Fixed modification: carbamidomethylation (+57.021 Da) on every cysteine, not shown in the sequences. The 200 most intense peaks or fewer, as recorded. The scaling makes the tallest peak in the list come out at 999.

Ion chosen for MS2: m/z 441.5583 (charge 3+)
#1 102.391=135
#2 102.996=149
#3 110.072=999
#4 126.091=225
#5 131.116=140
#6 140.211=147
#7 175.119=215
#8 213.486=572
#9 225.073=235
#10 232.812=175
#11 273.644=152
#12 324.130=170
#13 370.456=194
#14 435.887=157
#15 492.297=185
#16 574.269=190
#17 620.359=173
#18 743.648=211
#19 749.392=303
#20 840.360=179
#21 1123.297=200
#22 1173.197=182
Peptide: HGELHEQFK(ac)R
Certainty: 99%
Molecular formula: C58H87N19O17
Calculated mass: 1321.6527 Da
Share of listed intensity explained: 49%
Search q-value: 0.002
Protein: Dedicator of cytokinesis protein 7 (Dock7, Q8R1A4)
Protein's organism: Mus musculus
Residues the ladder does not order: H1-E3, L4-H5, F8-K9
Fragment assignments: 175.119 y1; 492.297 y3; 620.359 y4; 749.392 y5; 324.130 b3; 574.269 b5; 435.887 prec-NH3³⁺; 110.072 immonium H; 126.091 immonium K(ac)-NH3

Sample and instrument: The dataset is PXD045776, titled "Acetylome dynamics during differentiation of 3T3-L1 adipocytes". Sample organism: Mus musculus. Sample details: strain: 3T3-L1; material: differentiating adipocyte cells; extract: acetyl-lysine peptide immunoaffinity enrichment. The digest was prepared with trypsin. The experiment used Q Exactive HF as its mass spectrometer.